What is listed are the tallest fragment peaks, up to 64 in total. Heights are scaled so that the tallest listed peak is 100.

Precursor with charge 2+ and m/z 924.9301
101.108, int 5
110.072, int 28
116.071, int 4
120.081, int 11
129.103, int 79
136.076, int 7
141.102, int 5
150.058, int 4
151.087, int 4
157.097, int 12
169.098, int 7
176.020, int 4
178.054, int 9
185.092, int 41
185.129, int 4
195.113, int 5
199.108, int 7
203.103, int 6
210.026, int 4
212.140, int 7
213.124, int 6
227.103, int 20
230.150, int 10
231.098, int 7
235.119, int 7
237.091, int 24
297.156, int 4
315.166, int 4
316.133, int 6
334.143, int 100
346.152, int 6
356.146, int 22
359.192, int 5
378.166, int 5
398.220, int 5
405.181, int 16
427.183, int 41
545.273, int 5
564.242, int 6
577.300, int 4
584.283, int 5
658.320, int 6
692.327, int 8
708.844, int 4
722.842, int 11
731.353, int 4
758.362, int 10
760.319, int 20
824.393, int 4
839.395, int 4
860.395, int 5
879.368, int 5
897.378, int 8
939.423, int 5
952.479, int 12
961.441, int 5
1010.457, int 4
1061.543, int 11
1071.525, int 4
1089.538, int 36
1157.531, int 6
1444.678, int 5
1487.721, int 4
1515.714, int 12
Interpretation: KTEFADFLHPEEAPSM
How sure: confident, 99%
PTMs: none | Elemental formula: C83H121N19O27S | Precursor mass error: +3.1 ppm | Share of listed intensity explained: 77% | Measured neutral mass: 1847.846 Da | Residues whose order the peaks leave open: K1-T2, F4-A5, P10-E11
Peaks accounted for: a1 at 101.108; imm(H) at 110.072; imm(F) at 120.081; int(AP-CO) at 141.102; y1 at 150.058; int(PS-CO) at 157.097; int(AP) at 169.098; int(PS) at 185.092; int(PE-CO) at 199.108; int(TE-CO) at 203.103; b2-H2O at 212.140; b2-NH3 at 213.124; int(PE) at 227.103; b2 at 230.150; int(TE) at 231.098; int(HP) at 235.119; y2 at 237.091; y3-H2O at 316.133; y3 at 334.143; int(PEE) at 356.146; b3 at 359.192; int(TEF) at 378.166; int(FLH) at 398.220; y4 at 405.181; int(PEEA) at 427.183; b9++ at 545.273; b5 at 577.300; b11++ at 658.320; b6 at 692.327; b12++ at 722.842; b13++ at 758.362; y7 at 760.319; b7 at 839.395; y8-H2O at 879.368; y8 at 897.378; b8 at 952.479; y9 at 1010.457; a9 at 1061.543; b9-H2O at 1071.525; b9 at 1089.538; y10 at 1157.531; b12 at 1444.678; a13 at 1487.721; b13 at 1515.714

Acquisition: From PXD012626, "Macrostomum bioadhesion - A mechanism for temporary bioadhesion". The analysed material came from Macrostomum lignano. Conditions of this sample: strain: DV1; material: tail tissue; extract: deglycosylated. Digestion enzyme: Lys-N. Instrument and fragmentation method: Q Exactive, HCD.